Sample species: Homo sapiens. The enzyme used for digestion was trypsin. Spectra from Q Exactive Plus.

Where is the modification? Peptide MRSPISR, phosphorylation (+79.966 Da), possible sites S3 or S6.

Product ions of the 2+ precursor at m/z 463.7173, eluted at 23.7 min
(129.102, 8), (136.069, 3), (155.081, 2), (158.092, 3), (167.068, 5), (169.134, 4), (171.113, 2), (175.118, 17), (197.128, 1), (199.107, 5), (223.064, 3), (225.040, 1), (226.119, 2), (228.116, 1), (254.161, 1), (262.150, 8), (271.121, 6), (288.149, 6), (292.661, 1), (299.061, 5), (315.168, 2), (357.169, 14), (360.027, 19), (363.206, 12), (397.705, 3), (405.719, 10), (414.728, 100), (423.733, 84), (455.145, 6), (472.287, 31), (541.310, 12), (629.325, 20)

y2+ at 262.150, b3+ at 455.145 and y4+ at 472.287 can be explained by S3 but not by S6. S3 is the site: MRS(+79.97)PISR.

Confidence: 98%
Assignments: 158.09 -> y1-NH3+, 175.12 -> y1+, 262.15 -> y2+, 271.12 -> b2-NH3+, 288.15 -> b2+, 357.17 -> b3-H3PO4+, 414.73 -> parent-H3PO4++, 455.15 -> b3+, 472.29 -> y4+, 541.31 -> y5-H3PO4+